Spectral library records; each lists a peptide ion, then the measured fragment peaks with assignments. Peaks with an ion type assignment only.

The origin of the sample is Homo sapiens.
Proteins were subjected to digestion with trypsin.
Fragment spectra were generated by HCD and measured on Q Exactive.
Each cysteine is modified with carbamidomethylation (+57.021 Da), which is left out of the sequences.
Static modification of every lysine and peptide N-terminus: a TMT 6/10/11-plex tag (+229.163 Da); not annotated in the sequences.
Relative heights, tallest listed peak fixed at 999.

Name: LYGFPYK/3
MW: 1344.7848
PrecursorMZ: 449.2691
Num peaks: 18
120.081 836 immonium F
136.076 92 immonium Y
230.170 641 intact tag
233.128 169 int PY-CO
261.123 11 int PY
315.259 245 a1
318.700 114 y3(2+)
343.254 531 b1
359.250 20 y1-NH3
376.276 708 y1
478.322 91 a2
506.317 406 b2
535.344 55 a3
539.339 841 y2
563.339 999 b3
636.392 325 y3
682.412 369 a4
710.407 138 b4
Certainty: 0.99

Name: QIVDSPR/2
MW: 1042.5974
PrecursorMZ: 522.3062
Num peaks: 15
158.092 111 y1-NH3
175.119 413 y1
230.170 999 intact tag
255.145 176 y2-NH3
272.171 107 y2
330.233 107 a1
342.177 49 y3-NH3
358.229 349 b1
359.204 566 y3
443.318 157 a2
471.312 271 b2
570.381 86 b3
573.303 43 y5
685.408 478 b4
772.443 85 b5
Certainty: 0.99

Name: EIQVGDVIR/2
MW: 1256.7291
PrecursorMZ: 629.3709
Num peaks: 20
158.092 112 y1-NH3
175.119 611 y1
185.165 75 int VI-CO
213.160 44 int VI
230.170 732 intact tag
242.150 67 int IQ
271.176 94 y2-NH3
288.203 52 y2
331.218 238 a1
359.213 576 b1
387.271 846 y3
472.298 377 b2
502.296 54 y4
600.355 547 b3
658.387 63 y6
699.425 91 b4
786.442 70 y7
871.471 999 b6
899.529 301 y8
970.542 296 b7
Certainty: 0.99